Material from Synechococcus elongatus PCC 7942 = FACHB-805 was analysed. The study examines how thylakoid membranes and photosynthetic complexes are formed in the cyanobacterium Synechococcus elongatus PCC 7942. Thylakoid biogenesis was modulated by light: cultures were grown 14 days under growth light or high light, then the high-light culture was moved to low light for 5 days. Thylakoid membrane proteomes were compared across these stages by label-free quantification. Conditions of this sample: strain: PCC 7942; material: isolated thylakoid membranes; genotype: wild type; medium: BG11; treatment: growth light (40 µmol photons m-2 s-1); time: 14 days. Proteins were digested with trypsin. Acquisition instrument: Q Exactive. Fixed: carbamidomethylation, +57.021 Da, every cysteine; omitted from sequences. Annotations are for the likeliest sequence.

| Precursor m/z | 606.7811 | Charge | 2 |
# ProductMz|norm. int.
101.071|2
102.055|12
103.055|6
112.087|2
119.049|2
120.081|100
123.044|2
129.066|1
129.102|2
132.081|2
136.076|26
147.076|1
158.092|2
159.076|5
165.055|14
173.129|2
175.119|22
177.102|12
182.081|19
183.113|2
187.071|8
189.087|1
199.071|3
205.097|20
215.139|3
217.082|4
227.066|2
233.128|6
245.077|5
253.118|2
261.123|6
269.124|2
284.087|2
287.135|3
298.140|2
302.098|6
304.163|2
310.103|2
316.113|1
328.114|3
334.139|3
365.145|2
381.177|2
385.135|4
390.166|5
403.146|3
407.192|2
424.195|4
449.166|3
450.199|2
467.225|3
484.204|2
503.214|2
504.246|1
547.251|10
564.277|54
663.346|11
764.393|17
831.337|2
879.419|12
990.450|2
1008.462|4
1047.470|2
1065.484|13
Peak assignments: 102.06 is E immonium, 112.09 is R-NH3 immonium, 120.08 is F immonium, 136.08 is Y immonium, 158.09 is y1-NH3, 159.08 is int GE-CO, 175.12 is y1, 177.10 is a2, 187.07 is int GE, 189.09 is int DT-CO, 199.07 is int DT-H2O, 205.10 is b2, 217.08 is int DT, 227.07 is int ED-H2O, 233.13 is int PY-CO, 245.08 is int ED, 261.12 is int PY, 284.09 is int GED-H2O, 287.14 is y2-NH3, 302.10 is int GED, 304.16 is y2, 334.14 is b3, 390.17 is int PYE, 403.15 is int GEDT, 449.17 is b4, 450.20 is y3-NH3, 467.23 is y3, 547.25 is y4-NH3, 564.28 is y4, 663.35 is y5, 764.39 is y6, 879.42 is y7, 990.45 is y8-H2O, 1008.46 is y8, 1047.47 is y9-H2O, 1065.48 is y9
Possible peptides: {"FGEDTVPYER": "99%"}
Mods: none; Molecular formula: C54H77N13O19; Precursor error: +1.5 ppm; Matched intensity: 81%; Protein: Phycobiliprotein ApcE (apcE, P28035); Position in protein: 655-664; Protein's organism: Synechococcus sp.; Residues the ladder does not order: none